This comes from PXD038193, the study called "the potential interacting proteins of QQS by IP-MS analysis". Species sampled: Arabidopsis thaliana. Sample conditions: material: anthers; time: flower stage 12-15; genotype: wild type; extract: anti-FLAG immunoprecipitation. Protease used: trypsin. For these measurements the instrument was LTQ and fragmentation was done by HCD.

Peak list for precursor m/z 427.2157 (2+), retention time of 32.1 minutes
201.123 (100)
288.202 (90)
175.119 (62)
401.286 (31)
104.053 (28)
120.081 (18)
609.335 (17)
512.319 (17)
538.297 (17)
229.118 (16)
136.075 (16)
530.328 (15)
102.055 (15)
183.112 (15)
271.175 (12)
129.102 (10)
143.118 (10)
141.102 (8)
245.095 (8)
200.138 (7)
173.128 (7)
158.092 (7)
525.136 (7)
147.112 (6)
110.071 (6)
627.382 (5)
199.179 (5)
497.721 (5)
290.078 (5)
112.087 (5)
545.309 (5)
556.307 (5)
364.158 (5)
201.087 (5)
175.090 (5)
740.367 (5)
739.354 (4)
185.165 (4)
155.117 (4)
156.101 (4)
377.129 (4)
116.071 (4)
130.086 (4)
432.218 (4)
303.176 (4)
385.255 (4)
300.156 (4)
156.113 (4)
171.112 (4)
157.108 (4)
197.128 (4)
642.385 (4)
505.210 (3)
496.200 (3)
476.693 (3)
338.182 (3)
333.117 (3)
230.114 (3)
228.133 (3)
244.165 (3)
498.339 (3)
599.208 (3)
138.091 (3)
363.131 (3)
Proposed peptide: [+42.0106]-AMASLYR - very strong
Formula: C37H60N10O11S | Calculated mass: 852.4164 Da | Precursor mass error: +0.6 ppm | Share of listed intensity explained: 24% | Backbone bonds with an ion: 5 of 6 | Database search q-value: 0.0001 | Order not shown by the fragments: S4-L5
Interpreted peaks:
- y1, 175.119
- y2, 338.182
- y4, 538.297
- y5, 609.335
- y6, 740.367
- b2, 245.095
- y1-H2O, 157.108
- y1-NH3, 158.092
- Imm-M, 104.053
- Imm-R-NH3, 112.087
- Imm-Y, 136.075